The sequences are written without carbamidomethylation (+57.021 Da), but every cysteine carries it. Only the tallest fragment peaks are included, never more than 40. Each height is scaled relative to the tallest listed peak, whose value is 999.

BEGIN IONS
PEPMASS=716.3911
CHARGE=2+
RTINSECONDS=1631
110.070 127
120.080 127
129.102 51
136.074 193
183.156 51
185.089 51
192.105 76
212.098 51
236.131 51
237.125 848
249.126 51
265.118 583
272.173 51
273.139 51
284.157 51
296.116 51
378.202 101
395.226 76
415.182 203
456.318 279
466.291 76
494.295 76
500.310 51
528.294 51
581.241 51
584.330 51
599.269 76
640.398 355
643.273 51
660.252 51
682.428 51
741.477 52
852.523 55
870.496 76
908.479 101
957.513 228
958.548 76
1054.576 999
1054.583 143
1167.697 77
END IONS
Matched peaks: y4 456.318 | y6 +PS 640.398 | y8 +ET 870.496 | y9 +S 957.513 | y10 +P 1054.576 | y11^2+ +L 584.330 | b2 +TY 265.118 | b3 +L 378.202 | y1-18 129.102 | a2 237.125 | internal-PSPL 395.226 | internal-PSET 415.182 | internal-PSPLV 494.295 | internal-PSETPS 599.269 | imm Y 136.074
Peptide call: TYLPSETPSPLVK
Reliability: firm
Mods: none; Theoretical neutral mass: 1430.7657 Da; Cleavages seen: 6 of 12; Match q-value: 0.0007; Protein: Lipoxygenase (LOC101491605, A0A3Q7YAD4); Precursor neutral mass: 1430.768 Da

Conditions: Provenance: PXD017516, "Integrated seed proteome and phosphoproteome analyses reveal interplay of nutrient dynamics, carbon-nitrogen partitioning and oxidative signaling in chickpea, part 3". Organism: Cicer arietinum. Sample details: material: seed; extract: TiO2 phosphopeptide enrichment. The sample was digested using trypsin. Measured on TripleTOF 6600.